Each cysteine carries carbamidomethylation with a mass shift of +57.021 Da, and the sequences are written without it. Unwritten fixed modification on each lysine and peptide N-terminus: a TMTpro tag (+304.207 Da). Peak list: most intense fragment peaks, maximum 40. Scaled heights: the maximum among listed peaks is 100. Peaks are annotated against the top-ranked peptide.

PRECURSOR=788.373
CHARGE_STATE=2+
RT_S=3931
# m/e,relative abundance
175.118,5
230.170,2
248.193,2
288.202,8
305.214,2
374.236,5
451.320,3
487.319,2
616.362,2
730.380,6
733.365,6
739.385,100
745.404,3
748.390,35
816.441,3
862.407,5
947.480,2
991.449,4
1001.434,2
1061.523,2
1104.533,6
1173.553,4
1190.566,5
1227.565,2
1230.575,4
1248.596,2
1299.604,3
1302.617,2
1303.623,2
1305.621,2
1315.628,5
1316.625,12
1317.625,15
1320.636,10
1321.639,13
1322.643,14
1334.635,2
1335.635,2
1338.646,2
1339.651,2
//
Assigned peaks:
y1	175.118
y2	288.202
y6	733.365
y7	862.407
y8	991.449
y9	1104.533
b2-H3PO4	487.319
b3-H3PO4	616.362
b4-H3PO4	745.404
b5-H3PO4	816.441
b6-H3PO4	947.480
b7-H3PO4	1061.523
b8-H3PO4	1190.566
p-H3PO4++	739.385
cleaved tag	305.214
Best candidate: S(ph)IEEAMNEIR
Chance of being right: 99%
PTMs: phosphorylation on S1 | Intensity explained: 51% | Backbone bonds with an ion: 6 of 9 | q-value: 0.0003 | Order taken from the database: A5-E8

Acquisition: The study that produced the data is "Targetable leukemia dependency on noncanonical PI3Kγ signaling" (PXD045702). The specimen is from Homo sapiens. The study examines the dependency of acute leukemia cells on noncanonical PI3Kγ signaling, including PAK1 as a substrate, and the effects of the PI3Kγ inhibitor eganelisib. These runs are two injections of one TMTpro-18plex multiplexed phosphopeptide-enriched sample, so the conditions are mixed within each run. Experimental condition: extract: phosphopeptide enrichment (Fe-NTA). The protease here was trypsin. These are HCD spectra acquired on Orbitrap Fusion Lumos.